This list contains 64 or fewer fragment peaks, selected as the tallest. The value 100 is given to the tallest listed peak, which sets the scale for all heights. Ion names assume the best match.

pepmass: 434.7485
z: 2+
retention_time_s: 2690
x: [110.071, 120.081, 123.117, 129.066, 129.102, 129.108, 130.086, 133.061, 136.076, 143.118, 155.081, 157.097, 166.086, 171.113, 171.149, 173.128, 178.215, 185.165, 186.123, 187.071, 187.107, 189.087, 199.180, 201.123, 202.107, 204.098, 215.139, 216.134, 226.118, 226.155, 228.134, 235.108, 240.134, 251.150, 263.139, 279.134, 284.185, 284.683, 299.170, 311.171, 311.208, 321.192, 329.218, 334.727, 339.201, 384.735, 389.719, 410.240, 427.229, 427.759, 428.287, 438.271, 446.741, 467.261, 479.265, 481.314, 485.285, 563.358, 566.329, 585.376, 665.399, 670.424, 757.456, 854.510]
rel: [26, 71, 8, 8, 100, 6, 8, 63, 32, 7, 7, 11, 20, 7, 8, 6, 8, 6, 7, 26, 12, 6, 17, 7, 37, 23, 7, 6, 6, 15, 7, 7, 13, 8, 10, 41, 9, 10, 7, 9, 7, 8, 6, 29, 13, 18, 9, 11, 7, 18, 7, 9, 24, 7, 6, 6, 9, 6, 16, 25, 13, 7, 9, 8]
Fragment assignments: 133.06 = y(1); 187.07 = y(2)-NH3; 204.10 = y(2); 228.13 = int(VAG); 240.13 = b(2); 299.17 = int(AGVA); 311.21 = a(3); 321.19 = b(3)-H2O; 339.20 = b(3); 438.27 = b(4); 566.33 = b(6); 665.40 = b(7); 757.46 = y(8)
Leading candidate: (pyro)-QKVVAGVAN - firm
Modified residues: cyclisation to pyroglutamate on the N-terminus
Explained intensity: 22%
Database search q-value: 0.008
Neutral mass: 867.482 Da
Order not shown by the fragments: A5-G6

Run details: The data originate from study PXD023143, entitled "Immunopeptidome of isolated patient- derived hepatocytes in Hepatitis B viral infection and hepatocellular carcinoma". Sample organism: Homo sapiens. The workflow contained no protease digestion step. These are HCD spectra acquired on Orbitrap Fusion Lumos.